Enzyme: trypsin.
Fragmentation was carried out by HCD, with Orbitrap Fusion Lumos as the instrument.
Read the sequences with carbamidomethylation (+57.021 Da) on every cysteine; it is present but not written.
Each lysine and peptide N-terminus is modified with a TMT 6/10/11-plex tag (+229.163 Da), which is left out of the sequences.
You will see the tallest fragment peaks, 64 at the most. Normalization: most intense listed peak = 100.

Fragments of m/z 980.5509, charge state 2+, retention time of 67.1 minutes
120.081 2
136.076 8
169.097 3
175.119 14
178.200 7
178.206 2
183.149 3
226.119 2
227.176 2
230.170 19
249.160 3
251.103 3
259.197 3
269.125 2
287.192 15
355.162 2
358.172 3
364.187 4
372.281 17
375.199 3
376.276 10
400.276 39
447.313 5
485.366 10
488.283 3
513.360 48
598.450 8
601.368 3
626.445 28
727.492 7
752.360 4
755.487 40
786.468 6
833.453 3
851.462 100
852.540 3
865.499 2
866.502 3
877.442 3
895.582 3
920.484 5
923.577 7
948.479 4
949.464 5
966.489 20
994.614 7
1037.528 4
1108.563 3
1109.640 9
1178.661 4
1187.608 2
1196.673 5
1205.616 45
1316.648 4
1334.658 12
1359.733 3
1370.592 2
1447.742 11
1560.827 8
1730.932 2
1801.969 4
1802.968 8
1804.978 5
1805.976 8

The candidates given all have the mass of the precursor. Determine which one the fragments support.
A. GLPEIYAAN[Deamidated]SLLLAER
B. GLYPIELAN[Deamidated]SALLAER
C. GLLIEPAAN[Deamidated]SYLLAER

C
Per candidate, the matched b and y ions number 8 for A, 9 for B and 23 for C.

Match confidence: 0.99
Assigned peaks:
| m/z | ion |
|---|---|
| 136.076 | immonium Y |
| 169.097 | internal PA |
| 175.119 | y1 |
| 227.176 | internal LL |
| 230.170 | cleaved tag |
| 251.103 | internal SY |
| 259.197 | a1 |
| 287.192 | b1 |
| 355.162 | internal PAAN[Deamidated] |
| 358.172 | y3-NH3 |
| 364.187 | internal SYL |
| 372.281 | a2 |
| 375.199 | y3 |
| 400.276 | b2 |
| 485.366 | a3 |
| 488.283 | y4 |
| 513.360 | b3 |
| 598.450 | a4 |
| 601.368 | y5 |
| 626.445 | b4 |
| 727.492 | a5 |
| 755.487 | b5 |
| 833.453 | y7-H2O |
| 851.462 | y7 |
| 852.540 | b6 |
| 895.582 | a7 |
| 923.577 | b7 |
| 948.479 | y8-H2O |
| 949.464 | y8-NH3 |
| 966.489 | y8 |
| 994.614 | b8 |
| 1037.528 | y9 |
| 1108.563 | y10 |
| 1109.640 | b9 |
| 1178.661 | b10-H2O |
| 1187.608 | y11-H2O |
| 1196.673 | b10 |
| 1205.616 | y11 |
| 1316.648 | y12-H2O |
| 1334.658 | y12 |
| 1359.733 | b11 |
| 1447.742 | y13 |
| 1560.827 | y14 |